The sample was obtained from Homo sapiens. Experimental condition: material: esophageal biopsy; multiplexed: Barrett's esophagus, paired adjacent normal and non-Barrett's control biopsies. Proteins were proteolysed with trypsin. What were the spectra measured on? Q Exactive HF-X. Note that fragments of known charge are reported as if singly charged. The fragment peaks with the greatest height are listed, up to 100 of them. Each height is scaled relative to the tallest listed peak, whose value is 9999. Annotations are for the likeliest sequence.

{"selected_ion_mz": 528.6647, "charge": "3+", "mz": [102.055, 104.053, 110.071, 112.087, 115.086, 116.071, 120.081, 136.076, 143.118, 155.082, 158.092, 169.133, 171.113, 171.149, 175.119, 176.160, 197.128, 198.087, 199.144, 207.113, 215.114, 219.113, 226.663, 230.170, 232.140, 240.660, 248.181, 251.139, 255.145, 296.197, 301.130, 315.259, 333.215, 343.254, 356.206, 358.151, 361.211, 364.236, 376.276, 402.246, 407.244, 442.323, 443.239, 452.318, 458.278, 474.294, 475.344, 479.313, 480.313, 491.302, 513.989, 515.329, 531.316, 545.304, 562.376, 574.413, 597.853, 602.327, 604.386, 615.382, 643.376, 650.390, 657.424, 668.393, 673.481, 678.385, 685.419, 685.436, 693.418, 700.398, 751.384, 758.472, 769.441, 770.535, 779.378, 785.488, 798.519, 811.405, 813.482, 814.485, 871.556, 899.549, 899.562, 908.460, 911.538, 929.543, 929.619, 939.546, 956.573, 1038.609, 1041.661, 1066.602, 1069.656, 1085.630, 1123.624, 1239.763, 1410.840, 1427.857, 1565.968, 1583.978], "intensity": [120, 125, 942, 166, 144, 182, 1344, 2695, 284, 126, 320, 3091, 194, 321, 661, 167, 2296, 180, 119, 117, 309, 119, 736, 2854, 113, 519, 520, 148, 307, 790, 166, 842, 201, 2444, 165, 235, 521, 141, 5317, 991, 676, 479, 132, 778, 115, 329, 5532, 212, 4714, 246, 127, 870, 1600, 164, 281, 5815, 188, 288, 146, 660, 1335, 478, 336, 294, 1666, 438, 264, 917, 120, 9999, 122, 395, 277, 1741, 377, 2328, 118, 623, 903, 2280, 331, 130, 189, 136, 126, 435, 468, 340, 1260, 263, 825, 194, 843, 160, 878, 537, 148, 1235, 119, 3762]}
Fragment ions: 175.119 = y1+ +R; 232.140 = y2+ +G; 402.246 = y4+ +GL; 515.329 = y5+ +I; 685.436 = y7+ +GI; 798.519 = y8+ +L; 899.562 = y9+ +T; 1085.630 = y11+ +GE; 343.254 = b1+ +[+229.1629]-I; 685.419 = b4+ +RGE; 899.549 = b6+ +TL; 956.573 = b7+ +G; 1069.656 = b8+ +I; 1239.763 = b10+ +IG; 158.092 = y1-NH3+; 215.114 = y2-NH3+; 668.393 = b4-NH3+; 769.441 = b5-NH3+; 939.546 = b7-NH3+; 315.259 = a1+; 657.424 = a4+; 871.556 = a6+; 1041.661 = a8+; 1583.978 = precursor+; 102.055 = imm. E; 112.087 = imm. R-NH3; 230.170 = cleaved tag
First choice: [+229.1629]-IRGETLGIIGLGR (0.90)
Chemical formula: C67[13C]4H127N20[15N]O19 | Calculated monoisotopic mass: 1582.9722 Da | Explained intensity: 22% | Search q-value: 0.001 | From protein: C-terminal-binding protein 1 (CTBP1, Q13363) | Location: 172-184 | Neutral mass: 1582.972 Da | Order not fixed by the main ion series: G3-E4